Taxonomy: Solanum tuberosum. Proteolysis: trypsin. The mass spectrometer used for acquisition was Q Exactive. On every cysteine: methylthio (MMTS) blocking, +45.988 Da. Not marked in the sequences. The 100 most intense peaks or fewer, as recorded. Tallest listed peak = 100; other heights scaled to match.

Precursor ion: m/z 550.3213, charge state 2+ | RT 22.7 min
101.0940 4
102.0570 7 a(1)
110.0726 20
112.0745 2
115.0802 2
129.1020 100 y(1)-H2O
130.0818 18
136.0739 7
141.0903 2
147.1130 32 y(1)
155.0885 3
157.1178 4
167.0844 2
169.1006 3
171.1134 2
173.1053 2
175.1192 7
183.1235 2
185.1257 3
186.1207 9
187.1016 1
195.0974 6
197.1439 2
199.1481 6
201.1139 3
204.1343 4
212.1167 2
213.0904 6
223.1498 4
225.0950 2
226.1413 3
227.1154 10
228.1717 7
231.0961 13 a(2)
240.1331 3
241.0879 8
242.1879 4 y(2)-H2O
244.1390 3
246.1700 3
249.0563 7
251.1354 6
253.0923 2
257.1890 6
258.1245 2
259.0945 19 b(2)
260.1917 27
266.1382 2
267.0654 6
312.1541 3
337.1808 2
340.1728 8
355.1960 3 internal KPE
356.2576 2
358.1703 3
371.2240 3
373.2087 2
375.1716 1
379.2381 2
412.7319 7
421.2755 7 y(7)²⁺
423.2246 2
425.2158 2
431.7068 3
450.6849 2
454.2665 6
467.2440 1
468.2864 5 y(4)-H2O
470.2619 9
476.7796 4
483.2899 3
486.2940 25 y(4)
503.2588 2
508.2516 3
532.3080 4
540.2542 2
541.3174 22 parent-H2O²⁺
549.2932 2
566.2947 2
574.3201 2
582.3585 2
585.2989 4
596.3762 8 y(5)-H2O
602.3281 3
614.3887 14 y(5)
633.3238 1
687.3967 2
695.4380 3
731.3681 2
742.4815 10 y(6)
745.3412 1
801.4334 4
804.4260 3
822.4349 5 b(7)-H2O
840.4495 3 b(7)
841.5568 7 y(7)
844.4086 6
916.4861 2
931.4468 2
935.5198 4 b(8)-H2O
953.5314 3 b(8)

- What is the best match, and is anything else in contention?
  EEVKKPEIK
Match confidence: 99%

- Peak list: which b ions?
  b2, b7 and b8.

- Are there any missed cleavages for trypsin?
  Missed cleavages: 1; C-terminal to K4.

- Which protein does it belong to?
  SHSP domain-containing protein (KY290_029329, A0ABQ7UMI3), residues 140 to 148.

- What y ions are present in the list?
  y1, y4, y5, y6 and y7.